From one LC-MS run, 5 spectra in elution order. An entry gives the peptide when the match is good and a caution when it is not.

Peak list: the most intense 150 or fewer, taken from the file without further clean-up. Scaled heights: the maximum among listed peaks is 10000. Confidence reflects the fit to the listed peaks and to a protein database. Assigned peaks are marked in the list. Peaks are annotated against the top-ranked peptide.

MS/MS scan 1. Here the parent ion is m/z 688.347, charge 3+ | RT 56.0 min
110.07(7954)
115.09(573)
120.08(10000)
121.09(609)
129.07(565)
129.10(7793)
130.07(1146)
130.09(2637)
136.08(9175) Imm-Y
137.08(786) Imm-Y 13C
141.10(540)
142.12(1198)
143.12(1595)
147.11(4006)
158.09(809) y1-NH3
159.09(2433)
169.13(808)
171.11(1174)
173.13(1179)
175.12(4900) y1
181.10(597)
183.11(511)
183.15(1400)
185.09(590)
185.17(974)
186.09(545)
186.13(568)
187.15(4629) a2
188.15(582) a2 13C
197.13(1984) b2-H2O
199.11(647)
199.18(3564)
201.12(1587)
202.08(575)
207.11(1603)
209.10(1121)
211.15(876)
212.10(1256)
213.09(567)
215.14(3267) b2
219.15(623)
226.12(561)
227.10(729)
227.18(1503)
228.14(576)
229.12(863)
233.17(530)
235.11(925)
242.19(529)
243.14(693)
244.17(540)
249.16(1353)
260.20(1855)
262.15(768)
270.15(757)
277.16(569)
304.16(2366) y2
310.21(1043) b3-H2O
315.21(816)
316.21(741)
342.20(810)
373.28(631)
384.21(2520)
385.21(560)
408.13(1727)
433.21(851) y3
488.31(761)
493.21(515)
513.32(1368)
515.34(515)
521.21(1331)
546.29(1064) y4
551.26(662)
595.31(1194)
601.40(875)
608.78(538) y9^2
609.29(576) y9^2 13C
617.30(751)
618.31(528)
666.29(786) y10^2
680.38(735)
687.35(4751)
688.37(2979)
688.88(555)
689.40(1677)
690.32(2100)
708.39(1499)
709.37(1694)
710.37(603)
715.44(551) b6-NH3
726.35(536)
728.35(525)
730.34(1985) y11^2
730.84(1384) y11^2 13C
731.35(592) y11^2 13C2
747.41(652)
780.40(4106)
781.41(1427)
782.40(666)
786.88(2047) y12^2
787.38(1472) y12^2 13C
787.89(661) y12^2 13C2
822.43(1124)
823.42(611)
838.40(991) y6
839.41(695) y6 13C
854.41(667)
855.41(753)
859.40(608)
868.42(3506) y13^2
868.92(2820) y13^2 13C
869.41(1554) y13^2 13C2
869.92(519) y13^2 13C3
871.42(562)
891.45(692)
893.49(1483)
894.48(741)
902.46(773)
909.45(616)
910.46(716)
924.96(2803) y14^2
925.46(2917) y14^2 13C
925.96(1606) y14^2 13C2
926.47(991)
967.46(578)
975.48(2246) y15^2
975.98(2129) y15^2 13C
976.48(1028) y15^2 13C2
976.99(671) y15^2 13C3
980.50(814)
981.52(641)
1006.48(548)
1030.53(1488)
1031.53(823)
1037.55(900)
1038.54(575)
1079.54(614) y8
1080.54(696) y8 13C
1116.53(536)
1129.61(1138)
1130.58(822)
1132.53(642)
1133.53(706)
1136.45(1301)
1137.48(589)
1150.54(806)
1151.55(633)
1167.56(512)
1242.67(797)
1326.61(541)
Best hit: ITLYLKDDQLEYLEER, carrying a sodium ion in place of a proton (+21.982 Da) at an undetermined site
Chance of being right: 90%

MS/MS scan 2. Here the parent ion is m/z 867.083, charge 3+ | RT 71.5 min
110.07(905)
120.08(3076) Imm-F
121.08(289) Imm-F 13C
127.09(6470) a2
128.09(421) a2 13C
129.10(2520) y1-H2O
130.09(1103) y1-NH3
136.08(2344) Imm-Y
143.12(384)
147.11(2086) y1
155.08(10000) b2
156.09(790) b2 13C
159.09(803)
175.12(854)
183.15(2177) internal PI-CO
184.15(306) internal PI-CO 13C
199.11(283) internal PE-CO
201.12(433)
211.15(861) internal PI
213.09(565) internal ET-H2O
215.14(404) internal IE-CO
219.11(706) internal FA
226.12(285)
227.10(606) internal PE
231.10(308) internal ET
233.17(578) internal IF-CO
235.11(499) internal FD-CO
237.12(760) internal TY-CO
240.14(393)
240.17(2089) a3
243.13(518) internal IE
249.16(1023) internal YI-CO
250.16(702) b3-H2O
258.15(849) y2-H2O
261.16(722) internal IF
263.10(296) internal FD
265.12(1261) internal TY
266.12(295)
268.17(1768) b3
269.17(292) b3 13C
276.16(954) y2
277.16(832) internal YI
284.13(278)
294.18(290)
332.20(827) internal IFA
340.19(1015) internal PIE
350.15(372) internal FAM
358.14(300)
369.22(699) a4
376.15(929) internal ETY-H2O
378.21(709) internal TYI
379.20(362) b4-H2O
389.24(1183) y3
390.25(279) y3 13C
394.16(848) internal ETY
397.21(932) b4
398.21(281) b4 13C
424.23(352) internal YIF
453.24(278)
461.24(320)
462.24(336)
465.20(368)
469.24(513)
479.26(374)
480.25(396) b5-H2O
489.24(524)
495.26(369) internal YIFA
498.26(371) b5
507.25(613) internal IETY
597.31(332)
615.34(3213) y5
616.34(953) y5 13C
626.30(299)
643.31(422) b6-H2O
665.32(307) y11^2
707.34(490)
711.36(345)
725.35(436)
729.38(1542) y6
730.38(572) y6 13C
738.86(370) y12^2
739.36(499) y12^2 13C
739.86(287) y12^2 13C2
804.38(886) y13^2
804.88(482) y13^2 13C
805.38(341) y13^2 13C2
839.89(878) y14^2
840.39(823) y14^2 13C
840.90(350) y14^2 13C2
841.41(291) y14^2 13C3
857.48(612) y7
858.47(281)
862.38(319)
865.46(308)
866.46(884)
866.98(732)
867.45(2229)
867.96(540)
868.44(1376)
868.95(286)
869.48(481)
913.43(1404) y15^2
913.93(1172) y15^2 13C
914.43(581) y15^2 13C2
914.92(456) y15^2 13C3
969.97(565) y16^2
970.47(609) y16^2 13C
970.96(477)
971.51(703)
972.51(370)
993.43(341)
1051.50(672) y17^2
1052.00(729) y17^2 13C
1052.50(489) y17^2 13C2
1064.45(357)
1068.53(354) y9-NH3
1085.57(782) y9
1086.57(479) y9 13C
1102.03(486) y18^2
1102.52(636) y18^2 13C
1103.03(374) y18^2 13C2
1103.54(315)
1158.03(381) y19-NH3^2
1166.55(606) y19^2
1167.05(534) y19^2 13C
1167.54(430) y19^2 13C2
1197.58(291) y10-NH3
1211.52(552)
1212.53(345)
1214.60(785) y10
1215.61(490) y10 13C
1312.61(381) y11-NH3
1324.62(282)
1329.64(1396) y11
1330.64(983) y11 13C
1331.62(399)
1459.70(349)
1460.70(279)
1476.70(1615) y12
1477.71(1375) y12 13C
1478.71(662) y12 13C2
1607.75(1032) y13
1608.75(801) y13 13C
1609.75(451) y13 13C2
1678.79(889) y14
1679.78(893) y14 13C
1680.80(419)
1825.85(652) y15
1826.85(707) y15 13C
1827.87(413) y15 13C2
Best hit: GPIETYIFAMFDENNKNPELEK
Chance of being right: 99%
Backbone bonds with an ion: 18 of 21

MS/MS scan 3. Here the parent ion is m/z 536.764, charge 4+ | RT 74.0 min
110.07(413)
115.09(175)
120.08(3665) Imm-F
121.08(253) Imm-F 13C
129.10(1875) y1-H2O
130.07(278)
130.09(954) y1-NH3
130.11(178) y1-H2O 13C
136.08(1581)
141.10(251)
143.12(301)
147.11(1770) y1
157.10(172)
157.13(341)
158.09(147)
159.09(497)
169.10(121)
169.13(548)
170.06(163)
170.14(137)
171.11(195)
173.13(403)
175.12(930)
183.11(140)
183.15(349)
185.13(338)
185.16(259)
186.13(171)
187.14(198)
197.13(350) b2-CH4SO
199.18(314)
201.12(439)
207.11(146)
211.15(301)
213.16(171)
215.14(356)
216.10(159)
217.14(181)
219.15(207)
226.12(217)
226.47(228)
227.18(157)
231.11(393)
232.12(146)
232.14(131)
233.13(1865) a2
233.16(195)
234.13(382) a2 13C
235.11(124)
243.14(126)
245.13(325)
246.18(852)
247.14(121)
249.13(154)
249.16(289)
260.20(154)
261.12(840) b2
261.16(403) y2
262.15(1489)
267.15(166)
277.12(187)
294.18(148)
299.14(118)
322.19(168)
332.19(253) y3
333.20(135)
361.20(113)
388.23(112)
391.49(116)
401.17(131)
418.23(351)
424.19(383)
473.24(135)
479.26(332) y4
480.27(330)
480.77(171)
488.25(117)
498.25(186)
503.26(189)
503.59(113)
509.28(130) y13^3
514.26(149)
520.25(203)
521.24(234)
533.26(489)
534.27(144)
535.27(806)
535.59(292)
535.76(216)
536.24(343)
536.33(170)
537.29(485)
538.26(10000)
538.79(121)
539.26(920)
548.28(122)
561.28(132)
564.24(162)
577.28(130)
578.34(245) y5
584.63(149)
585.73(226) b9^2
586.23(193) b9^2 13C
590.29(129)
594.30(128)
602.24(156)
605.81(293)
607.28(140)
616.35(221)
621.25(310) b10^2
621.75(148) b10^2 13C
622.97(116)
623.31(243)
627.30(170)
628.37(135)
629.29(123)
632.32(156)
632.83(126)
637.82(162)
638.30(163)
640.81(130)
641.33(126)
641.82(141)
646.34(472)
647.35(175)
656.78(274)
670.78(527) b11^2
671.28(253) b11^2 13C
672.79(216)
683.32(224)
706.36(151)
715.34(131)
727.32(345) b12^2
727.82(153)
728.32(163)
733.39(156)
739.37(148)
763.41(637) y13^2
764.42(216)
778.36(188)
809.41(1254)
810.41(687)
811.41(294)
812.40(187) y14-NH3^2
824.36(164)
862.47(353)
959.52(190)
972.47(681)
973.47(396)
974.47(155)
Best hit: M(ox)LNEDELRDAVLLVFANK with a calcium ion in place of two protons (+37.947 Da); the site is not settled
Chance of being right: 90%

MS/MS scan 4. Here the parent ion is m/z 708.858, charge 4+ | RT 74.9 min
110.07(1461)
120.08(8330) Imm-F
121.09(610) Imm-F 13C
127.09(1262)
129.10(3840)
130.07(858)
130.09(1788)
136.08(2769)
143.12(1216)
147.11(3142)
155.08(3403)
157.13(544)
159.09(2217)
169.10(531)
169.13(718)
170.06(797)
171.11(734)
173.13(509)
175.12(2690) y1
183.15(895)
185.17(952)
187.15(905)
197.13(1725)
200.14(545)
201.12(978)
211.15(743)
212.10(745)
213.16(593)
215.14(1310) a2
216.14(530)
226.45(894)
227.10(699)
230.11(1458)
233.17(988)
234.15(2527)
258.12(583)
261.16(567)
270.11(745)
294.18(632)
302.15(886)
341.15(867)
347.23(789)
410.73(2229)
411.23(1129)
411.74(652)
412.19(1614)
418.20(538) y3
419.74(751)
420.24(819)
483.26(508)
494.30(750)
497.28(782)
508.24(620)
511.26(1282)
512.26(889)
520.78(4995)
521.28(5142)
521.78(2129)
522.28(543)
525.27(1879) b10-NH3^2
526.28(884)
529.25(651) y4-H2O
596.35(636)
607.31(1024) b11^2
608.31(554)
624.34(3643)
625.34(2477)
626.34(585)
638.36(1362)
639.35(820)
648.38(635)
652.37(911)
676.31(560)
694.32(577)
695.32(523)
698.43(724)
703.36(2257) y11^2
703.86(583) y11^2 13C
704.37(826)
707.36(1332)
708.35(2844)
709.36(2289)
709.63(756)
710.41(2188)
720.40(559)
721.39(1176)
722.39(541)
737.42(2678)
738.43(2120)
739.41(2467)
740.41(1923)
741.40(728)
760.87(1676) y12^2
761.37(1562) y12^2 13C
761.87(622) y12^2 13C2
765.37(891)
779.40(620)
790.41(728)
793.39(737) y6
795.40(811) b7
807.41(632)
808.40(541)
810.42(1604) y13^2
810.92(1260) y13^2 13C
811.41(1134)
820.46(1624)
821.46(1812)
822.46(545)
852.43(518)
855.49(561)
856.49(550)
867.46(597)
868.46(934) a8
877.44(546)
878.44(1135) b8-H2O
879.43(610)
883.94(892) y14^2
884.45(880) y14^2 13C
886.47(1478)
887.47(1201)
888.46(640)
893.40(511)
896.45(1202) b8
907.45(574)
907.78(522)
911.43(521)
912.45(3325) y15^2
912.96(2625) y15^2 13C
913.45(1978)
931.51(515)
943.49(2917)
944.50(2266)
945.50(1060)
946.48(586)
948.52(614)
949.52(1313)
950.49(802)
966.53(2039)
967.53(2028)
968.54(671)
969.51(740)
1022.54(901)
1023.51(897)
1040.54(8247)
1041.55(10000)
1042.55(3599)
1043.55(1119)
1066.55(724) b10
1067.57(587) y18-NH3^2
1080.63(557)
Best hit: LEGERD(-h2o)ITLGFVDLLRDDFVEQDR
Chance of being right: 15%
Close rivals: LE(-h2o)GERDITLGFVDLLRDDFVEQDR (10%); LEGE(-h2o)RDITLGFVDLLRDDFVEQDR (10%)

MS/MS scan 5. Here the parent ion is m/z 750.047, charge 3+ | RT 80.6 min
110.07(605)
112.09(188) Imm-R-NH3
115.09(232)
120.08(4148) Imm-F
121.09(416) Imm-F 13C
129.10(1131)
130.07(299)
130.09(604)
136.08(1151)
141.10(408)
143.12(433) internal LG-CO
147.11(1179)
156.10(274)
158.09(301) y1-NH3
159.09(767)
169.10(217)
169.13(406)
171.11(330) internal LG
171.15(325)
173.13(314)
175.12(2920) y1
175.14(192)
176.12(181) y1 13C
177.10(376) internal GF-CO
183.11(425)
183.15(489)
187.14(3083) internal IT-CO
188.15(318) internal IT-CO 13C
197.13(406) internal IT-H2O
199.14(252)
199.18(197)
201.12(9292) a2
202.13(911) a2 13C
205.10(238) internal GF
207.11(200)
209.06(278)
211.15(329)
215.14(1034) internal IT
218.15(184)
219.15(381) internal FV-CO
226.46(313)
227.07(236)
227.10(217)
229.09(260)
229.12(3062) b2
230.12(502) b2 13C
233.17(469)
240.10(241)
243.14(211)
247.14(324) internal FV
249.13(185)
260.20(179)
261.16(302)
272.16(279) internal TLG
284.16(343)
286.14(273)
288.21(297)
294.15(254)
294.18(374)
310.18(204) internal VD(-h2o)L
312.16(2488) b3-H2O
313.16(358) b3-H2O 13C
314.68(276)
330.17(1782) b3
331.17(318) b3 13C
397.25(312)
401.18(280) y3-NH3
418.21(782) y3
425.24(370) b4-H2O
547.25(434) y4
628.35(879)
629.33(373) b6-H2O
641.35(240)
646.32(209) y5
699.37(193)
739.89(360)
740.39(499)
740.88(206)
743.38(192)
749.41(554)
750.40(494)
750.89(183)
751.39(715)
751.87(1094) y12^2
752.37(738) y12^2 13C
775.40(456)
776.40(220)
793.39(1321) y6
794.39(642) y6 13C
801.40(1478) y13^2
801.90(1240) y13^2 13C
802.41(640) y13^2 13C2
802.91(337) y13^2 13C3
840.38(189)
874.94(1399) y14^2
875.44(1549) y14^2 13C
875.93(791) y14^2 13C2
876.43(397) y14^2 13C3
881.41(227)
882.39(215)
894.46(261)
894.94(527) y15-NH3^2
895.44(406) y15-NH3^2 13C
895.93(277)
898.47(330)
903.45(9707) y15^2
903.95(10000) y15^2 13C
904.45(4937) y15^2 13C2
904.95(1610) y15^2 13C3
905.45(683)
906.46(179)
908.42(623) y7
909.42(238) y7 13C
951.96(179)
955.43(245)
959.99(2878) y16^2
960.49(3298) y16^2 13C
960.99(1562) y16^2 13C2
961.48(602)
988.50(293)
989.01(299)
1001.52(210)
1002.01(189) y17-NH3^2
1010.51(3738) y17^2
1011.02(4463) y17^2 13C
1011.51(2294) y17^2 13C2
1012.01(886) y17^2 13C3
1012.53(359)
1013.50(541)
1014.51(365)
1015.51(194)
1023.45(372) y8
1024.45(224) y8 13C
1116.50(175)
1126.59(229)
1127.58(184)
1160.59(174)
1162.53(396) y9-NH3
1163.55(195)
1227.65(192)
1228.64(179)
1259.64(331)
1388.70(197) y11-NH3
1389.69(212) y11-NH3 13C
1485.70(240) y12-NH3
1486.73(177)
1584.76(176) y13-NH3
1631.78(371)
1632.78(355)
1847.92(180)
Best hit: DITLGFVD(-h2o)LLRDDFVEQDR
Chance of being right: 85%
Backbone bonds with an ion: 13 of 18

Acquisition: Digested with trypsin. Fragmentation technique: HCD.